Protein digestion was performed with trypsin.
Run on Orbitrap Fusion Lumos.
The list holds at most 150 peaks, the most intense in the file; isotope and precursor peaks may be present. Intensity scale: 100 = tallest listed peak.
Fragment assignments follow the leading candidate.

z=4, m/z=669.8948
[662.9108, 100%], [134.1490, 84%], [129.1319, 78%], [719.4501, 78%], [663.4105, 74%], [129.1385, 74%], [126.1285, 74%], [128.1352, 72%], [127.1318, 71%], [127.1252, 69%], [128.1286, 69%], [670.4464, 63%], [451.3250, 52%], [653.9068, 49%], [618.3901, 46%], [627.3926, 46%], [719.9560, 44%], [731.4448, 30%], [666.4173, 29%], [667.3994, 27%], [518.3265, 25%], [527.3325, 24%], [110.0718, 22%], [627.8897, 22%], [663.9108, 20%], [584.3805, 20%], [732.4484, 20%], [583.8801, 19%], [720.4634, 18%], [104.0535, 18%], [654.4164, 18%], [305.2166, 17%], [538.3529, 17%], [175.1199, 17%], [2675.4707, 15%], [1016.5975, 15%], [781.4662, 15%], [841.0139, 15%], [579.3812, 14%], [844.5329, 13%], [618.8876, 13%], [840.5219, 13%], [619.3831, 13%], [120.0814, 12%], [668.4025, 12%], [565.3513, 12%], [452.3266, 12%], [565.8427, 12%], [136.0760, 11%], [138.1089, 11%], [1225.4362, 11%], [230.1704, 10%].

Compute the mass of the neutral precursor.
2675.550 Da; that is (m/z − 1.00728) times 4.

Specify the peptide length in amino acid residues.
17 residues long.

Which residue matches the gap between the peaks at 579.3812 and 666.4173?
The step is 87.0361; serine (S) has residue mass 87.0320 and matches it.

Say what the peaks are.
451.3250 y1 +K[TMTpro]
579.3812 y2 +Q
666.4173 y3 +S
527.3325 b5^2
583.8801 b6^2 +L
627.3926 b7^2 +S
662.9108 b8^2 +A
719.4501 b9^2 +L
840.5219 b11^2 +LE
518.3265 b5-H2O^2
618.3901 b7-H2O^2
653.9068 b8-H2O^2
104.0535 Imm-M
305.2166 cleaved tag
126.1285 tag reporter
127.1252 tag reporter
127.1318 tag reporter
128.1286 tag reporter
128.1352 tag reporter
129.1319 tag reporter
129.1385 tag reporter
134.1490 tag reporter
452.3266 y1 M+1
584.3805 b6^2 M+1
618.8876 b7-H2O^2 M+1
627.8897 b7^2 M+1
663.4105 b8^2 M+1
663.9108 b8^2 M+2
719.9560 b9^2 M+1
720.4634 b9^2 M+2

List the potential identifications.
[TMTpro]-K[TMTpro]GTSALSALLEMEASQK[TMTpro]
P(correct): 99%